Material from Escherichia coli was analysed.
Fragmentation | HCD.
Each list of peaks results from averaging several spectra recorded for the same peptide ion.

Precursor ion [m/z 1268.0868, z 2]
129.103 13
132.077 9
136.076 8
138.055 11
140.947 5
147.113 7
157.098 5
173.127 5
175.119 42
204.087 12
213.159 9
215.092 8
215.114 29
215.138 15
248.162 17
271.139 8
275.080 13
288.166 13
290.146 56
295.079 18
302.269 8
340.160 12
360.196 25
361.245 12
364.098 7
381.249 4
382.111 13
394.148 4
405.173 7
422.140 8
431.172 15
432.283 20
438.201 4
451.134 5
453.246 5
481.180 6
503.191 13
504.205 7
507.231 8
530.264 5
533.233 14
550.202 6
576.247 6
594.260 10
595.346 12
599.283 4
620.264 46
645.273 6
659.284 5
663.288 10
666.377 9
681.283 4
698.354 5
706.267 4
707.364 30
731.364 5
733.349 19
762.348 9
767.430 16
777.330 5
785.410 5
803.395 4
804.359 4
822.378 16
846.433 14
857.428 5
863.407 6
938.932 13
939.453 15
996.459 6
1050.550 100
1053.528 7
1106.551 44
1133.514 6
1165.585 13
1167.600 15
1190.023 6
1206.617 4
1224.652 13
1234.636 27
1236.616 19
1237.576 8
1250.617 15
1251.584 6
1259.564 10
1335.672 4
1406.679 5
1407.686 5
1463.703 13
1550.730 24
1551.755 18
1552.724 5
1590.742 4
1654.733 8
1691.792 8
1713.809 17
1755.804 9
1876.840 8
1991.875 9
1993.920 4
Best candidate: IVM[Oxidation]M[Oxidation]SSVTGDM[Oxidation]VADPGETAYALTK
How sure: 0.99
Modified residues: oxidation on M3, oxidation on M4 and oxidation on M11; Elemental formula: C106H175N25O40S3; Theoretical neutral mass: 2534.1590 Da; Intensity explained: 35%; Organism: Escherichia coli; Residues whose order the peaks leave open: I1-V2, G9-M11, P15-E17
Assigned peaks: y1-H2O = 129.10, imm Y = 136.08, y1 = 147.11, b2 = 213.16, y2 = 248.16, b3 = 360.20, y3 = 361.25, int. M[Oxidation]M[Oxidation]S-H2O = 364.10, int. M[Oxidation]M[Oxidation]S = 382.11, int. VM[Oxidation]M[Oxidation] = 394.15, y4 = 432.28, int. VM[Oxidation]M[Oxidation]S = 481.18, b4 = 507.23, b5-CH4SO = 530.26, b5-H2O = 576.25, b5 = 594.26, y5 = 595.35, b6-H2O = 663.29, y6 = 666.38, b6 = 681.28, y14-NH3++ = 733.35, b7-H2O = 762.35, y7 = 767.43, b8-H2O = 863.41, y10 = 1050.55, y11 = 1165.59, y12 = 1236.62, parent-NH3++ = 1259.56, y13 = 1335.67, y16 = 1654.73, y17-CH4SO = 1691.79, y17 = 1755.80, b19-CH4SO = 1876.84